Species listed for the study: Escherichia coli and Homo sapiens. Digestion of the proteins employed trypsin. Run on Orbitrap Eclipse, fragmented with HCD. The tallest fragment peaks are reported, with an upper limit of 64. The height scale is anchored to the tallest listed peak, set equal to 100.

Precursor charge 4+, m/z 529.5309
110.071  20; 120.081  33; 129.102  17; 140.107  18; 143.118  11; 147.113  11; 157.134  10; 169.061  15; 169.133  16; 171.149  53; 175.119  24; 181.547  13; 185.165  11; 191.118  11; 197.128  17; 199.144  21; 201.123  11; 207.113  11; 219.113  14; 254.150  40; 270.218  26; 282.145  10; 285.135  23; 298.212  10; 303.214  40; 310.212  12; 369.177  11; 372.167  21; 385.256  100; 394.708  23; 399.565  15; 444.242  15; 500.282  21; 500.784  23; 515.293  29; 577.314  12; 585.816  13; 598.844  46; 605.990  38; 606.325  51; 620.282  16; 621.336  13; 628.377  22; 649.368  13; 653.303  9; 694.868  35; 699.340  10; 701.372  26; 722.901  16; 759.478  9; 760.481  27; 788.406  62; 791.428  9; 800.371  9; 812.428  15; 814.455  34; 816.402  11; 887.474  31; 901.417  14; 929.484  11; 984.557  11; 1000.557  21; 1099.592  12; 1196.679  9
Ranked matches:
* EGISFHFTPVLVC[+57.0215]KDPIR: 0.99
Mods: carbamidomethylation on C13 | Precursor mass error: -1.8 ppm | Intensity explained: 56% | Backbone bonds with an ion: 12 of 17 | From protein: ADP-dependent glucokinase (ADPGK, Q9BRR6) | Taxon: Homo sapiens | Observed mass: 2114.094 Da
Peaks accounted for: [(110.07, "H immonium"), (120.08, "F immonium"), (169.06, "b2-H2O"), (169.13, "int PV-CO"), (175.12, "y1"), (197.13, "int PV"), (201.12, "int IS"), (282.15, "b3-H2O"), (285.14, "int FH"), (310.21, "int PVL"), (369.18, "b4-H2O"), (372.17, "int SFH"), (385.26, "y3"), (394.71, "y6++"), (399.57, "y10+++"), (444.24, "y7++"), (500.28, "y4"), (500.78, "y8++"), (598.84, "y10++"), (605.99, "y15+++"), (606.33, "y15+++ 13C"), (628.38, "y5"), (649.37, "y11++"), (653.30, "b6-H2O"), (722.90, "y12++"), (788.41, "y6"), (791.43, "y13++"), (800.37, "b7-H2O"), (887.47, "y7"), (901.42, "b8-H2O"), (1000.56, "y8"), (1196.68, "y10")]
Looks chimeric with: VVFAADGILWPDKR (3+, m/z 529.63): b2 199.14, y2 303.21, y4 515.29, y5 701.37, y6 814.46, y8 984.56, y9 1099.59